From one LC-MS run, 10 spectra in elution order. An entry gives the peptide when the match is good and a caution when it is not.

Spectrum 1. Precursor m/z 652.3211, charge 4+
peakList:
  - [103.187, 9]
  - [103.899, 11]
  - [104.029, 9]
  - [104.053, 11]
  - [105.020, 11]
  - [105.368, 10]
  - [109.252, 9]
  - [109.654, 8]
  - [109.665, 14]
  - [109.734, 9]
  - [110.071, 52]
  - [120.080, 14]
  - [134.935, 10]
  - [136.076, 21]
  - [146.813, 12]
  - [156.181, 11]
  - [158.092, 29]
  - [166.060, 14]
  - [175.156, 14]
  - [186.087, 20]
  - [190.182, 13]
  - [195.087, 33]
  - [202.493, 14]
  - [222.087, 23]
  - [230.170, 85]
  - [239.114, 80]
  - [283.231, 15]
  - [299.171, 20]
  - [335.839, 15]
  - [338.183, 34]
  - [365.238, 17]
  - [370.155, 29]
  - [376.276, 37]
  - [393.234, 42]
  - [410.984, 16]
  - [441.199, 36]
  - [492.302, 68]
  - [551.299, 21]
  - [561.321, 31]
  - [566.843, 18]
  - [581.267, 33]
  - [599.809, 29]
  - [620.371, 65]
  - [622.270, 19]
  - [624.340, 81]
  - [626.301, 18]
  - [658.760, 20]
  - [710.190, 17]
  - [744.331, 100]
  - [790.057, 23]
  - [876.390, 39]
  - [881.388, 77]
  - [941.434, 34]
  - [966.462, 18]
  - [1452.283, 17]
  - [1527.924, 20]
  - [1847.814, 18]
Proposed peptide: THMQDLK[TMT6plex]DVTNNVHYENYR
Estimated probability: 0.90
Modified residues: a TMT 6/10/11-plex tag on K7 | Formula: C109[13C]4H173N32[15N]O36S | Theoretical neutral mass: 2605.2546 Da | Precursor error: +0.3 ppm | Organism: Felis catus | Measured neutral mass: 2605.255 Da
Identified fragments: 104.053 imm. M | 110.071 imm. H | 136.076 imm. Y | 158.092 y1-NH3 | 230.170 tag ion | 239.114 b2 | 338.183 y2 | 370.155 b3 | 441.199 y6++ | 581.267 y4 | 599.809 b8++ | 744.331 y5 | 790.057 y17+++ | 881.388 y6

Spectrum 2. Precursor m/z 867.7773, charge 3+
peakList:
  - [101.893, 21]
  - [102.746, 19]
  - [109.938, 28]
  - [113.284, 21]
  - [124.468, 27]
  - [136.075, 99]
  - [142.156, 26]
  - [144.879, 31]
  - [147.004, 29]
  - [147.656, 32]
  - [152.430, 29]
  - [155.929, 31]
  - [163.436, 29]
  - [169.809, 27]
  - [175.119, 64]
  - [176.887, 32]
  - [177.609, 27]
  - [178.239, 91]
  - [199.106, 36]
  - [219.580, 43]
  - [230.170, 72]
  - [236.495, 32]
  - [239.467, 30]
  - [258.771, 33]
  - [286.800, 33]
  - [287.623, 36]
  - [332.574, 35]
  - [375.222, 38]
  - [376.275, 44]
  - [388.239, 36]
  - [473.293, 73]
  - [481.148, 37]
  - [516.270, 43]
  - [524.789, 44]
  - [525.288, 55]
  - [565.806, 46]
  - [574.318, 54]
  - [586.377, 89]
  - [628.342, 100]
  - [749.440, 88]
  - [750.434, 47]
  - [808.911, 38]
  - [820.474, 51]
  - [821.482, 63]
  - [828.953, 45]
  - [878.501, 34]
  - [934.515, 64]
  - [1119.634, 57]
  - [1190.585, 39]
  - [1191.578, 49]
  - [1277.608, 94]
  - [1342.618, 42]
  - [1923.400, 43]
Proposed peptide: K[TMT6plex]DLYANNVLSGGTTM[Oxidation]YPGIADR
Estimated probability: 0.80
Not ruled out: [TMT6plex]-KDLYANNVLSGGTTM[Oxidation]YPGIADR - 0.10
Measured neutral mass: 2600.310 Da
Identified fragments (best match): 136.075 imm. Y | 175.119 y1 | 230.170 tag ion | 375.222 b4++ | 473.293 b2 | 516.270 b7-NH3++ | 524.789 b7++ | 525.288 b7++ 13C | 565.806 b8-NH3++ | 574.318 b8++ | 586.377 b3 | 628.342 y6 | 749.440 b4 | 820.474 b5 | 934.515 b6 | 1190.585 y12-CH4SO | 1191.578 y12-CH4SO 13C | 1277.608 y13-CH4SO

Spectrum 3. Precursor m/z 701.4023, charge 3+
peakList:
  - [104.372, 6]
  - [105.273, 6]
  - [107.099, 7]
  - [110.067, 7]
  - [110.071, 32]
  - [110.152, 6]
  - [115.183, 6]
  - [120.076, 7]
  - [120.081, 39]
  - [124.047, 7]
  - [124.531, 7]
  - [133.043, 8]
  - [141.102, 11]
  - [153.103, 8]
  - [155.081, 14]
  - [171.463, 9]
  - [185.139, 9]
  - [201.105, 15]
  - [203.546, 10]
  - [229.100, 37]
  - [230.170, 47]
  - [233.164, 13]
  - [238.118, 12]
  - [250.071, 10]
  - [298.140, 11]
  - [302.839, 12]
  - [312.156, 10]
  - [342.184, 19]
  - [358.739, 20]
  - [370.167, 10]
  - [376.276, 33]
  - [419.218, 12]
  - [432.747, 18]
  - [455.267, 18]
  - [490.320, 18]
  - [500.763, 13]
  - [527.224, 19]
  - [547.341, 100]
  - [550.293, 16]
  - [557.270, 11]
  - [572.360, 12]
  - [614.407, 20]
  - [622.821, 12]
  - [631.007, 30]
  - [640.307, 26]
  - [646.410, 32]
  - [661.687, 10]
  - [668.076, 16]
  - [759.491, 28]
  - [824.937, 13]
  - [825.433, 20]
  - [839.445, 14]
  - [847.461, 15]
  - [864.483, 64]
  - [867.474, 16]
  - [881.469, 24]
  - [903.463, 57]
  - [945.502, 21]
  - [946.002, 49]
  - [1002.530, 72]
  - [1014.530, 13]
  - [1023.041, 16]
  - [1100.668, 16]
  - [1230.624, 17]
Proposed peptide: VK[TMT6plex]DTDDVPMILVGNK[TMT6plex]
Estimated probability: 0.99
Modified residues: a TMT 6/10/11-plex tag on K2 and a TMT 6/10/11-plex tag on K15 | Formula: C87[13C]8H162N20[15N]2O28S | Theoretical neutral mass: 2101.1859 Da | Precursor error: -0.4 ppm | Organism: Felis catus | Measured neutral mass: 2101.185 Da
Identified fragments: 230.170 tag ion | 312.156 int(DVP) | 342.184 int(PMI) | 376.276 y1 | 455.267 int(PMIL) | 490.320 y2 | 547.341 y3 | 550.293 b8++ | 572.360 b3 | 646.410 y4 | 759.491 y5 | 903.463 b6 | 1002.530 b7 | 1100.668 y8 | 1230.624 b9

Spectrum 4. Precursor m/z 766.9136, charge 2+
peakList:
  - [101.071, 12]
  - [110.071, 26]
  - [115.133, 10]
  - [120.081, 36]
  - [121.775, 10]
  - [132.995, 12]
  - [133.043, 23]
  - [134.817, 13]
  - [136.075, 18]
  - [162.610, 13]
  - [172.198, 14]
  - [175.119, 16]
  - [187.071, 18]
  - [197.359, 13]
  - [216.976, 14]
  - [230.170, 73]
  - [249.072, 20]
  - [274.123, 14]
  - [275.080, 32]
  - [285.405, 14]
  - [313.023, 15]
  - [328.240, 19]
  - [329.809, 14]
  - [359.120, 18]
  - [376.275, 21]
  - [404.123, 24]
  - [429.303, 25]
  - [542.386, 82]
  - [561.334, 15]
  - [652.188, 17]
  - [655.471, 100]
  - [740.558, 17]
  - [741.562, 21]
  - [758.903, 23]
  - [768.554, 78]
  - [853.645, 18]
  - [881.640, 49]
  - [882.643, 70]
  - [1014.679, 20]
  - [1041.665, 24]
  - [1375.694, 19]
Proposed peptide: K[TMT6plex]ALLLLC[Carbamidomethyl]GGEDD
Estimated probability: 0.90
Modified residues: a TMT 6/10/11-plex tag on K1 and carbamidomethylation on C7 | Formula: C63[13C]4H114N15[15N]O22S | Theoretical neutral mass: 1531.8119 Da | Precursor error: +0.5 ppm | Organism: Felis catus | Measured neutral mass: 1531.813 Da
Identified fragments: 133.043 imm. C(cam) | 230.170 tag ion | 249.072 y2 | 275.080 int(C[Carbamidomethyl]GG) | 359.120 int(GGED) | 404.123 int(C[Carbamidomethyl]GGE) | 429.303 b2 | 542.386 b3 | 652.188 y6 | 655.471 b4 | 740.558 a5 | 768.554 b5 | 853.645 a6 | 881.640 b6 | 1041.665 b7

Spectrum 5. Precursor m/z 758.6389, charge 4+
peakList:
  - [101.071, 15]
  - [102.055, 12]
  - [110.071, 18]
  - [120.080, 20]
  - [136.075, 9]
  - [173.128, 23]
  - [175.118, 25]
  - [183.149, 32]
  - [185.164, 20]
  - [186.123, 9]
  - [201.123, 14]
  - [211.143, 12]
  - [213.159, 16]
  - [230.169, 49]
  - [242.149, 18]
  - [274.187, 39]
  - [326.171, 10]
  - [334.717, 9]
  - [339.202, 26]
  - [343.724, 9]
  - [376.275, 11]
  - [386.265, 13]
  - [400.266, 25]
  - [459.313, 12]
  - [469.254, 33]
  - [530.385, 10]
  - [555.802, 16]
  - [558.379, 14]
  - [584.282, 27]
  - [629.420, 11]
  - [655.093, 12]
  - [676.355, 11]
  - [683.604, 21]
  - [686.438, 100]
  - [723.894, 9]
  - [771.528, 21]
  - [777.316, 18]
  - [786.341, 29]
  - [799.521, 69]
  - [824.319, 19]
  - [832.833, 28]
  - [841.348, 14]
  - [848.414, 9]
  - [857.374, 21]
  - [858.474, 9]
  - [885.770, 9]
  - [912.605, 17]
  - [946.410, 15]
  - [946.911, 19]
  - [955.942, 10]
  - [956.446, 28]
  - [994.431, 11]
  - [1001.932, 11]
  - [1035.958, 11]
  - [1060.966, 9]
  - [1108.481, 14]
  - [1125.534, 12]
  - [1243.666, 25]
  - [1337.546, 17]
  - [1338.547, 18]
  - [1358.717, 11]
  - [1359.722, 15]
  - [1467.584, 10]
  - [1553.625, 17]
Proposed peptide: K[TMT6plex]TVAGIIVEPIQSEGGDNHASDDFFR
Estimated probability: 0.99
Modified residues: a TMT 6/10/11-plex tag on K1 | Formula: C130[13C]4H208N35[15N]O44 | Theoretical neutral mass: 3030.5250 Da | Precursor error: +0.5 ppm | Organism: Felis catus | Measured neutral mass: 3030.526 Da
Identified fragments: 101.071 imm. Q | 102.055 imm. E | 110.071 imm. H | 120.080 imm. F | 173.128 int(TV-CO) | 175.118 y1 | 183.149 int(PI-CO) | 185.164 int(IV-CO) | 201.123 int(TV) | 211.143 int(PI) | 213.159 int(IV) | 230.169 tag ion | 242.149 int(IQ) | 326.171 int(VEP) | 334.717 b5-H2O++ | 339.202 int(PIQ) | 343.724 b5++ | 400.266 b6++ | 459.313 b2 | 469.254 y3 | 530.385 a3 | 558.379 b3 | 584.282 y4 | 629.420 b4 | 686.438 b5 | 771.528 a6 | 777.316 y14++ | 786.341 y6 | 799.521 b6 | 832.833 y15-NH3++ | 841.348 y15++ | 857.374 y7 | 912.605 b7 | 946.410 y17++ | 946.911 y17++ 13C | 994.431 y8 | 1001.932 y18-H2O++ | 1108.481 y9 | 1337.546 y12 | 1338.547 y12 13C | 1553.625 y14

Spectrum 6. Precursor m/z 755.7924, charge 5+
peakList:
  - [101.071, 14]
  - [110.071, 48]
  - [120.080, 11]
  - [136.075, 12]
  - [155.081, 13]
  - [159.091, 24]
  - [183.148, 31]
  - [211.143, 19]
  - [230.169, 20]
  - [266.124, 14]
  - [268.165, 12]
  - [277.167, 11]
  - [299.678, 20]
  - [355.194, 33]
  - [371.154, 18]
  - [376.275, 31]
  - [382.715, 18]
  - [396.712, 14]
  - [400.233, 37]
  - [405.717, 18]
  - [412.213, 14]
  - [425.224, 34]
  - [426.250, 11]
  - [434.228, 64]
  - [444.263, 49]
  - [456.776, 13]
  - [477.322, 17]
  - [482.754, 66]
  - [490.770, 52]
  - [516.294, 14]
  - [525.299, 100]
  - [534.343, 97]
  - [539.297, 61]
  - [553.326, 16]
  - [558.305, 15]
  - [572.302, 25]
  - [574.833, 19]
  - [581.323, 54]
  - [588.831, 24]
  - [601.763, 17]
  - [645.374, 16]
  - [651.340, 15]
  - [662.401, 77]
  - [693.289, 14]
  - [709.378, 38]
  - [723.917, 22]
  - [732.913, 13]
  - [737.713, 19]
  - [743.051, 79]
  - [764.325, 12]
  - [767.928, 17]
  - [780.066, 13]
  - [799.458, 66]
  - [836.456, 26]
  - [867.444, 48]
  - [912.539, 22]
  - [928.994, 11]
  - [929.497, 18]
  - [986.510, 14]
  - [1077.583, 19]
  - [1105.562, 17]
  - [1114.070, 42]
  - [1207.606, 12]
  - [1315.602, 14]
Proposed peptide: [TMT6plex]-VDHQTGPIVWGEPGTN[Deamidated]GQHAFYQLIHQGTK[TMT6plex]
Estimated probability: 0.95
Modified residues: a TMT 6/10/11-plex tag on the N-terminus, deamidation on N16 and a TMT 6/10/11-plex tag on K30 | Formula: C165[13C]8H258N44[15N]2O49 | Theoretical neutral mass: 3773.9320 Da | Precursor error: -1.7 ppm | Organism: Felis catus | Measured neutral mass: 3773.926 Da
Identified fragments: 101.071 imm. Q | 110.071 imm. H | 120.080 imm. F | 136.075 imm. Y | 155.081 int(GP) | 159.091 imm. W | 183.148 int(PI-CO) | 211.143 int(PI) | 230.169 tag ion | 266.124 int(HQ) | 268.165 int(GPI) | 355.194 b4++ | 371.154 int(PGTN[Deamidated]) | 376.275 y1 | 396.712 b5-H2O++ | 400.233 y5++ | 405.717 b5++ | 425.224 b6-H2O++ | 426.250 b2-H2O | 434.228 b6++ | 444.263 b2 | 456.776 y6++ | 477.322 y2 | 482.754 b7++ | 534.343 y3 | 539.297 b8++ | 553.326 a3 | 581.323 b3 | 588.831 b9++ | 645.374 y4-NH3 | 662.401 y4 | 709.378 b4 | 743.051 y18+++ | 767.928 y11++ | 799.458 y5 | 836.456 y12++ | 867.444 b6 | 912.539 y6 | 928.994 y14++ | 929.497 y14++ 13C | 986.510 y15++ | 1077.583 b8 | 1105.562 y18-NH3++ | 1114.070 y18++

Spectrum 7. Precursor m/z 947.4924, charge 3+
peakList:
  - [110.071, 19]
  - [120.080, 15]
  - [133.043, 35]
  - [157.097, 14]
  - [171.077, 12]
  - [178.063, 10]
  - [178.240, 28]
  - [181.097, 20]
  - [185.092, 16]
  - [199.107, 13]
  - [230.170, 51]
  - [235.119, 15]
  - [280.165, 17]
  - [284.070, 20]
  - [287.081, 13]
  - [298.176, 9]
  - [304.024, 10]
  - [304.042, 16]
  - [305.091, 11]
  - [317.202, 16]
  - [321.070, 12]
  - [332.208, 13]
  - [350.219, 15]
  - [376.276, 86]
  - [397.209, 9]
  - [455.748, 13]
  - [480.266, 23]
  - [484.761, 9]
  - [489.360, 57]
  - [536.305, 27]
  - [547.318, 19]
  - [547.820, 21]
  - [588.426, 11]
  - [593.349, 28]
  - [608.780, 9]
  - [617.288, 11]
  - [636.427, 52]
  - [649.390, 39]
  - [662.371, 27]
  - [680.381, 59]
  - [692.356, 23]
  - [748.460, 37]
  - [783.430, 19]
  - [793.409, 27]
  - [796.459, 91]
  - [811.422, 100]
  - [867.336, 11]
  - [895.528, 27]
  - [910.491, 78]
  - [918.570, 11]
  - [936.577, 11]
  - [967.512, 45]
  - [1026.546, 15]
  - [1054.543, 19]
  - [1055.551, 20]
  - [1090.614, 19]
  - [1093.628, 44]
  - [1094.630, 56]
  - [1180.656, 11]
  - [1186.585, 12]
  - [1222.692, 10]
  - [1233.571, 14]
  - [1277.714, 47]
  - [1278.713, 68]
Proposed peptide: HVIPMNPNTNDLFSAVGDGIVLC[Carbamidomethyl]K[TMT6plex]
Estimated probability: 0.90
Modified residues: carbamidomethylation on C23 and a TMT 6/10/11-plex tag on K24 | Formula: C122[13C]4H203N32[15N]O37S2 | Theoretical neutral mass: 2839.4564 Da | Precursor error: -0.3 ppm | Organism: Felis catus | Measured neutral mass: 2839.455 Da
Identified fragments: 110.071 imm. H | 120.080 imm. F | 133.043 imm. C(cam) | 230.170 tag ion | 332.208 b3-H2O | 350.219 b3 | 376.276 y1 | 536.305 y2 | 608.780 b11-NH3++ | 617.288 b11++ | 649.390 y3 | 692.356 b6 | 748.460 y4 | 918.570 y6 | 1026.546 y17++ | 1090.614 y8 | 1233.571 b11

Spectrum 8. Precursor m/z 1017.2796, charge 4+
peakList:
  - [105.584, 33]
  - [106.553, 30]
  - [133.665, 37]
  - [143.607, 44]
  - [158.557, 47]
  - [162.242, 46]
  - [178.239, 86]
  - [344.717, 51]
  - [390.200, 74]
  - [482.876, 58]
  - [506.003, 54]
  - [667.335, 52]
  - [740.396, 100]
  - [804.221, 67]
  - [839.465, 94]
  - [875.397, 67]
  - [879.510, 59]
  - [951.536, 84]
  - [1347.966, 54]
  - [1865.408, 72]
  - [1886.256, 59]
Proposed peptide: [TMT6plex]-C[Carbamidomethyl]PPGVVPAC[Carbamidomethyl]HNSEDTVTISGPQAEVAAFVAELK[TMT6plex]R selected as M+1
Estimated probability: 0.60
Not ruled out: something unlisted - 0.40
Measured neutral mass: 4065.089 Da (M+1 peak)
Identified fragments: 390.200 b1 | 740.396 b5 | 839.465 b6 | 875.397 b14++ | 879.510 y14++ | 951.536 y16++

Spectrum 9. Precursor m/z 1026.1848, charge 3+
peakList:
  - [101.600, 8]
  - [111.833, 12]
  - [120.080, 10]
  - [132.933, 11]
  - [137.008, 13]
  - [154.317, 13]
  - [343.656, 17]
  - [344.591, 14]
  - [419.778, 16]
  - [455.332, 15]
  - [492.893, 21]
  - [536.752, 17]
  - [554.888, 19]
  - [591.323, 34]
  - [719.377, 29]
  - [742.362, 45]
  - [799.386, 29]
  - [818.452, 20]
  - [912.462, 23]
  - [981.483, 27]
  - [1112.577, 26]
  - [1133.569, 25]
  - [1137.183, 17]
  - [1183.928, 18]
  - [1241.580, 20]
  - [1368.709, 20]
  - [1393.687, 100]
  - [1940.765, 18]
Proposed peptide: [TMT6plex]-AYYN[Deamidated]GISLFNNPVPYWEVQPATFR
Estimated probability: 0.85
Not ruled out: something unlisted - 0.15
Modified residues: a TMT 6/10/11-plex tag on the N-terminus and deamidation on N4 | Formula: C144[13C]4H207N32[15N]O39 | Theoretical neutral mass: 3075.5333 Da | Precursor error: -0.3 ppm | Organism: Felis catus | Measured neutral mass: 3075.533 Da
Identified fragments: 120.080 imm. F | 591.323 y5 | 719.377 y6 | 742.362 b4 | 799.386 b5 | 818.452 y7 | 912.462 b6 | 981.483 b7-H2O | 1112.577 b8 | 1133.569 y9 | 1393.687 y11

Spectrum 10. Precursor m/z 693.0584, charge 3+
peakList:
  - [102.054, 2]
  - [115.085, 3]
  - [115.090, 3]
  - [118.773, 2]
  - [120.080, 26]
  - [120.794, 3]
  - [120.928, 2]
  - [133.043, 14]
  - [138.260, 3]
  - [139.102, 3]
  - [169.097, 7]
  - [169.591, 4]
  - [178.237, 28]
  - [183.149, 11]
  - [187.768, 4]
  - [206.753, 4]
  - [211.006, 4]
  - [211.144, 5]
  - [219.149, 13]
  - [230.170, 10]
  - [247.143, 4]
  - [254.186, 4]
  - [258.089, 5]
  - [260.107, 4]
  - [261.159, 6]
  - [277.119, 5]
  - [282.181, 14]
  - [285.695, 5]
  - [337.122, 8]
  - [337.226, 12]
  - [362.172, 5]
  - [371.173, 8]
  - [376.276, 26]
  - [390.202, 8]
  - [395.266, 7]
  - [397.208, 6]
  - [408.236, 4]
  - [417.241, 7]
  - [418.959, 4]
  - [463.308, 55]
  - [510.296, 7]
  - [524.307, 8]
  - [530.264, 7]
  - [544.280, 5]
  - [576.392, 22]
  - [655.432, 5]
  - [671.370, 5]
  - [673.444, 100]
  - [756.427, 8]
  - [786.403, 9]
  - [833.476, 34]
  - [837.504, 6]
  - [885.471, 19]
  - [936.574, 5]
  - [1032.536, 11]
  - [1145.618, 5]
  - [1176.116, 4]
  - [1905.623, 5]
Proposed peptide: VFDPALLEFLVC[Carbamidomethyl]PLSK[TMT6plex]
Estimated probability: 0.99
Modified residues: carbamidomethylation on C12 and a TMT 6/10/11-plex tag on K16 | Formula: C96[13C]4H158N19[15N]O25S | Theoretical neutral mass: 2076.1532 Da | Precursor error: +0.1 ppm | Organism: Felis catus | Measured neutral mass: 2076.153 Da
Identified fragments: 102.054 imm. E | 120.080 imm. F | 133.043 imm. C(cam) | 169.097 int(PA) | 183.149 int(PL-CO) | 211.144 int(PL) | 219.149 a2 | 230.170 tag ion | 247.143 b2 | 258.089 int(C[Carbamidomethyl]P) | 260.107 int(VC[Carbamidomethyl]) | 261.159 int(FL) | 277.119 int(EF) | 282.181 int(PAL) | 337.226 y4++ | 362.172 b3 | 371.173 int(C[Carbamidomethyl]PL) | 376.276 y1 | 390.202 int(LEF) | 395.266 int(PALL) | 397.208 int(DPAL) | 408.236 y5-H2O++ | 417.241 y5++ | 463.308 y2 | 524.307 int(PALLE) | 530.264 b5 | 576.392 y3 | 655.432 y4-H2O | 673.444 y4 | 756.427 b7 | 833.476 y5 | 885.471 b8 | 1032.536 b9 | 1145.618 b10

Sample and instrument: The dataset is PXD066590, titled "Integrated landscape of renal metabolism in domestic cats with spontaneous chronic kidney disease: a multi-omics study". The sample comes from Felis catus. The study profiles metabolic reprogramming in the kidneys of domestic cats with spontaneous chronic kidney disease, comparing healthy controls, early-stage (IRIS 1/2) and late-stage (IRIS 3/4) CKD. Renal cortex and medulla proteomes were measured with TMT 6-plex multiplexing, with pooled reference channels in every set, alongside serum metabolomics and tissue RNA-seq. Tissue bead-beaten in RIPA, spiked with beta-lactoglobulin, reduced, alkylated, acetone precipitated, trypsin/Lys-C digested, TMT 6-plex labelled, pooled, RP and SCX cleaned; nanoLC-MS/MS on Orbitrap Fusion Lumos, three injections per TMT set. The peptides come from proteins digested with trypsin. MS instrument: Orbitrap Fusion Lumos.